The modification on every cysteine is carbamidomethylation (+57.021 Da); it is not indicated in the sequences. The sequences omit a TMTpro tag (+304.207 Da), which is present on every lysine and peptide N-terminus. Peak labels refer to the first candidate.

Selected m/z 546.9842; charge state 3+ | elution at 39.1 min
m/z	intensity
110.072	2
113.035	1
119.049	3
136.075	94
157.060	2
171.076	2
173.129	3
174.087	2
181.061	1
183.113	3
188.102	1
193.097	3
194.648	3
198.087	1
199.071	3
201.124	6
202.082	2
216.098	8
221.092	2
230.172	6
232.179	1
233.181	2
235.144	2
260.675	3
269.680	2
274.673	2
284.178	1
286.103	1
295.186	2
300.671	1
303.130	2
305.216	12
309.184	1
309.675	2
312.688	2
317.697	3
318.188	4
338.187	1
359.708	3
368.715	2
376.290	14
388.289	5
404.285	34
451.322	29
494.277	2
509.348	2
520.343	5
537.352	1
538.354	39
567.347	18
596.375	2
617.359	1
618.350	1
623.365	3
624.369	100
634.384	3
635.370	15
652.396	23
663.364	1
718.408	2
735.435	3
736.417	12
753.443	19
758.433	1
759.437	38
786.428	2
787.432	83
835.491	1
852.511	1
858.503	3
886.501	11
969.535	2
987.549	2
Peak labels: y(1)+ at 451.32; y(2)+ at 538.35; y(2)++ at 269.68; y(3)+ at 652.40; y(4)+ at 753.44; y(5)+ at 852.51; b(1)+ at 404.29; b(2)+ at 567.35; b(3)+ at 624.37; b(4)+ at 787.43; b(5)+ at 886.50; b(6)+ at 987.55; y(2)-H2O+ at 520.34; y(2)-H2O++ at 260.68; y(3)-H2O+ at 634.38; y(3)-NH3+ at 635.37; y(3)-H2O++ at 317.70; y(3)-NH3++ at 318.19; y(4)-H2O+ at 735.44; y(4)-NH3+ at 736.42; y(4)-NH3++ at 368.72; y(5)-NH3+ at 835.49; b(6)-H2O+ at 969.54; a(1)+ at 376.29; a(3)+ at 596.38; a(4)+ at 759.44; a(5)+ at 858.50; internal-VT-CO at 173.13; internal-NS-CO at 174.09; internal-VT-H2O at 183.11; internal-TN-CO at 188.10; internal-YG-CO at 193.10; internal-TN-H2O at 198.09; internal-VT at 201.12; internal-NS at 202.08; internal-TN at 216.10; internal-YG at 221.09; internal-TNS at 303.13; Y immonium at 136.08; cleaved tag at 305.22
ID: VYGYVTNSK
Reliability: almost certain, 99%
Modified residues: only the fixed ones
Chemical formula: C63[13C]14H121N13[15N]4O21
Precursor mass error: +2.1 ppm
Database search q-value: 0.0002
Protein match: Trafficking protein particle complex subunit 2-like protein (TRAPPC2L, Q9UL33)
Order not fixed by the main ion series: none

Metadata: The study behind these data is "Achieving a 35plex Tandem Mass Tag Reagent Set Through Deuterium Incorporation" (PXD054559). Organism: Homo sapiens. Experimental condition: material: cells. The protease here was trypsin. Spectra were acquired by HCD fragmentation.